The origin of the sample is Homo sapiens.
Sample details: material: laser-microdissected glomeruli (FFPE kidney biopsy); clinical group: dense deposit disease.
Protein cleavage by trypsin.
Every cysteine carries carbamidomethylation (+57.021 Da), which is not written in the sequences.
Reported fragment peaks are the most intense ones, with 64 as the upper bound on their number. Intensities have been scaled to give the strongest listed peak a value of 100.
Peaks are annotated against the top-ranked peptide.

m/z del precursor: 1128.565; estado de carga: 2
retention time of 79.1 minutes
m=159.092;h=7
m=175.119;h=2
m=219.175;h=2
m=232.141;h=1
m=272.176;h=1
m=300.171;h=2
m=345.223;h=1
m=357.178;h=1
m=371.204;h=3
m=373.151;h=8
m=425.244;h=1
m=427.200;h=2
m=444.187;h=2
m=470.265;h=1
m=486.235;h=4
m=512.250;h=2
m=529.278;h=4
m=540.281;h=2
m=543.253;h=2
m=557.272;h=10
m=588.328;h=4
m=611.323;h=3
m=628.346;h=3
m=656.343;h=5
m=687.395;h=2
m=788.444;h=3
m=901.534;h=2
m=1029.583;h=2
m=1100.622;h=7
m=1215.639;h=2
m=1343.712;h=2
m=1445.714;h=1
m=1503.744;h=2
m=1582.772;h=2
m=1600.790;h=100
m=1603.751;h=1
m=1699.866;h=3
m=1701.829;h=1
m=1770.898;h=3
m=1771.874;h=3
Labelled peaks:
175.12: y(1)+ +R
232.14: y(2)+ +G
345.22: y(3)+ +L
588.33: y(5)+ +GW
687.40: y(6)+ +V
788.44: y(7)+ +T
901.53: y(8)+ +L
1029.58: y(9)+ +Q
1100.62: y(10)+ +A
1215.64: y(11)+ +D
1343.71: y(12)+ +Q
1503.74: y(13)+ +C
1600.79: y(14)+ +P
1699.87: y(15)+ +V
1770.90: y(16)+ +A
373.15: b(3)+ +GEW
486.24: b(4)+ +L
557.27: b(5)+ +A
656.34: b(6)+ +V
1582.77: y(14)-H2O+
529.28: a(5)+
628.35: a(6)+
272.18: internal WL-CO
300.17: internal WL
159.09: imm. W
Ranking:
  GEWLAVPCQDAQLTVGWLGR (prob. 0.99)
Mods: only the fixed ones | Molecular formula: C101H154N28O29S | Monoisotopic mass: 2255.1157 Da | Intensity explained: 87% | Backbone bonds with an ion: 16 of 19 | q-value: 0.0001 | Source protein: Histidine ammonia-lyase (HAL, P42357) | Location: 10-29 | Taxon: Homo sapiens | Neutral mass: 2255.115 Da | Order not shown by the fragments: G1-W3, G16-W17